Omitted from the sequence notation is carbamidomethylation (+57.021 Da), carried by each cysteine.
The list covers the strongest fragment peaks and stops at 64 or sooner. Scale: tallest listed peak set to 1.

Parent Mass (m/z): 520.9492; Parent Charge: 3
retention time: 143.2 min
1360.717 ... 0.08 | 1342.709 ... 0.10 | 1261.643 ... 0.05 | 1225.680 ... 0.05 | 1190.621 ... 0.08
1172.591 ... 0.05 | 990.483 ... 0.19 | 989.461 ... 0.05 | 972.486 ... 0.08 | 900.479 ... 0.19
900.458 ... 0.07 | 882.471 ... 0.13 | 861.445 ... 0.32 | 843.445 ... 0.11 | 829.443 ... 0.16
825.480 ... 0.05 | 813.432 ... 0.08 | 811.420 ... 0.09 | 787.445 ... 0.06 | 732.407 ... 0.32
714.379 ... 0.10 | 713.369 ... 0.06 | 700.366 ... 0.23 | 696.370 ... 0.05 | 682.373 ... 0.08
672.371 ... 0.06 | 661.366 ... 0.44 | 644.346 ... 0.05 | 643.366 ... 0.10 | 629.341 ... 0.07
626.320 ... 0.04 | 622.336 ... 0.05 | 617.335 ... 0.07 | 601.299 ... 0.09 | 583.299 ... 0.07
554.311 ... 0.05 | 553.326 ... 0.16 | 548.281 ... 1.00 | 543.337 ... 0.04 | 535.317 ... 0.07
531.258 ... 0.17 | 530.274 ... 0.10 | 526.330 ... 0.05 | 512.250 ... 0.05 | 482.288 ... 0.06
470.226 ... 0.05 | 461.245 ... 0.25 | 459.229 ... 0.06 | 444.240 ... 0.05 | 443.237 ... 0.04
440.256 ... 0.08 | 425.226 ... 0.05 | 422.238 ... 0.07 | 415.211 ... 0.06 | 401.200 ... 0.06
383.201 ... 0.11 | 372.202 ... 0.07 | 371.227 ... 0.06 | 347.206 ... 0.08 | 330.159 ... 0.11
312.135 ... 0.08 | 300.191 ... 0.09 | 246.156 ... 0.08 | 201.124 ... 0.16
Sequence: SLVASLEEALSNTAR (confidence 0.99)
Formula: C65H113N19O25
Calculated mass: 1559.8155 Da
Mass error: +6.6 ppm
Bond coverage: 11 of 14
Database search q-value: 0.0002
Residues whose order the peaks leave open: S1-L2, S5-L6, A14-R15
Assignments: 548.28: y5, 661.37: y6, 861.45: y8, 732.41: y7, 461.25: y4, 990.48: y9, 531.26: y5-NH3, 201.12: b2, 829.44: b8, 553.33: b6-H2O, 882.47: b9-H2O, 843.45: y8-H2O, 530.27: y5-H2O, 714.38: y7-H2O, 1342.71: y13-H2O, 300.19: b3, 811.42: b8-H2O, 1360.72: y13, 440.26: b5-H2O, 347.21: y3, 1190.62: y11, 246.16: y2, 972.49: y9-H2O, 682.37: b7-H2O, 900.46: b9, 371.23: b4, 1172.59: y11-H2O, 1261.64: y12, 644.35: y6-NH3, 443.24: y4-H2O

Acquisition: Source organism: Xenopus laevis. The study asks which chromatin-bound and nuclear proteins interact with Polo-like kinase 1 during unperturbed DNA replication in Xenopus egg extracts. Sperm nuclei replicated in extract for 15 or 60 minutes were cross-linked, their chromatin was sheared, and it was immunoprecipitated with anti-Plk1 or pre-immune control serum before shotgun proteomics. Recorded for this sample: material: chromatin immunoprecipitate from sperm nuclei replicated in egg extract; extract: formaldehyde cross-linked chromatin immunoprecipitation, in-gel tryptic digest. Enzymatic digestion was performed using trypsin. Instrument: TripleTOF 4600.